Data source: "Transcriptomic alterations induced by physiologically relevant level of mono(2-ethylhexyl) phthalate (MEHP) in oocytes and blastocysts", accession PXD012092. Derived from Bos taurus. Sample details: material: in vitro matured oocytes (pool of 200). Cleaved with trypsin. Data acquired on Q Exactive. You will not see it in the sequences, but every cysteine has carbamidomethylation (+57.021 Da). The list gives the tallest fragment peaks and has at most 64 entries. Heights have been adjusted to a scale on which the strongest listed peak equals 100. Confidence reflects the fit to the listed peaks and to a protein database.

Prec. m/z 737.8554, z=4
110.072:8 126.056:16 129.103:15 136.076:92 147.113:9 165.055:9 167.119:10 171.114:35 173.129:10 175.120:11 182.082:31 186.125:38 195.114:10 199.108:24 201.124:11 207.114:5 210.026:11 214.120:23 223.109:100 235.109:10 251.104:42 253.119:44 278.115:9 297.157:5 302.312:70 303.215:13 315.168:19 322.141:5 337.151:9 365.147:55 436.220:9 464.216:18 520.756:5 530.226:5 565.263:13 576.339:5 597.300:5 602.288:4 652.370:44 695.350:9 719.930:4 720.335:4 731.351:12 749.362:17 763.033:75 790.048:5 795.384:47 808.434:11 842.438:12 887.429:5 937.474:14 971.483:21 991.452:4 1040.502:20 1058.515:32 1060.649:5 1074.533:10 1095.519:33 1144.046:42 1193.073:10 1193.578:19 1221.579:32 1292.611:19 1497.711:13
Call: SYNVTPPPIEESHPYYHEIYNDRK
ID confidence: confident
Modifications: none; Precursor error: +5.0 ppm; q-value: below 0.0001; Order not shown by the fragments: S1-Y2, P8-H13, P14-Y16, Y20-D22
Annotation: H immonium 110.072, y1-H2O 129.103, Y immonium 136.076, y1 147.113, int PP-CO 167.119, int TP-CO 171.114, int VT-CO 173.129, int NV-CO 186.125, int PP 195.114, int TP 199.108, int VT 201.124, int NV 214.120, a2 223.109, b2 251.104, int YN 278.115, int NVT-H2O 297.157, y2 303.215, int NVT 315.168, a3 337.151, b3 365.147, a4 436.220, b4 464.216, b5 565.263, y5 695.350, y11 2+ 749.362, y18 3+ 763.033, y19 3+ 795.384, y6 808.434, y7 937.474, y8 1074.533, y17 2+ 1095.519, y18 2+ 1144.046, y11 1497.711